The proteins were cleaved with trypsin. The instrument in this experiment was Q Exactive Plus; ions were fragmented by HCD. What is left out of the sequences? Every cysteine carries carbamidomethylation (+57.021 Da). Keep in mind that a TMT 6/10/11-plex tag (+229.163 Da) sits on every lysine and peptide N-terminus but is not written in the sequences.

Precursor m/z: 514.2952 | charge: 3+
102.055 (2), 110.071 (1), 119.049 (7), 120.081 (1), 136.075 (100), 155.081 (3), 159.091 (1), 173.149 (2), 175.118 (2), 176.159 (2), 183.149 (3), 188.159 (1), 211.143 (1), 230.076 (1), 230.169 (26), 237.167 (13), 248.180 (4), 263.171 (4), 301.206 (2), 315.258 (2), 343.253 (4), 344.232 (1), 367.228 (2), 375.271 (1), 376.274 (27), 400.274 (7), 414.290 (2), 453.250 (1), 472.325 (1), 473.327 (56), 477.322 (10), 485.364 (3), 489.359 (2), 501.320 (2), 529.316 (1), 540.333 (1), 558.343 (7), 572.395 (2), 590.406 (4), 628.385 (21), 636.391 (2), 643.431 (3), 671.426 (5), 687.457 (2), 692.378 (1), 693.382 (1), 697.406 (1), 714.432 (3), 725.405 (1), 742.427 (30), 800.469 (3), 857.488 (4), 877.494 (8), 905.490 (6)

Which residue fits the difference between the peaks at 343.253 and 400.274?
Delta = 57.021; match: glycine (G) (residue mass 57.021).

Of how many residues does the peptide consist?
Length: 9 residues.

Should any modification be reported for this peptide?
Modifications to report: none.

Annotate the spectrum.
136.075 imm. Y, 473.327 y2, 742.427 b5, 376.274 y1, 230.169 cleaved tag, 628.385 b4, 237.167 y2(2+), 877.494 a6, 400.274 b2, 905.490 b6, 343.253 b1, 485.364 a3, 714.432 a5, 636.391 y3, 315.258 a1, 230.076 int(DN), 725.405 b5-17

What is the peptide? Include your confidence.
LGLDNYYPK - 0.99

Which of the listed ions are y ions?
y1, y2 and y3.

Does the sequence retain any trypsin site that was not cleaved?
The peptide contains none.

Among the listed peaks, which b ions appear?
b1, b2, b4, b5 and b6.

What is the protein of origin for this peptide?
Interferon-induced very large GTPase 1 (Gvin1, Q80SU7), residues 872 to 880; number of other genes with the same peptide: 1.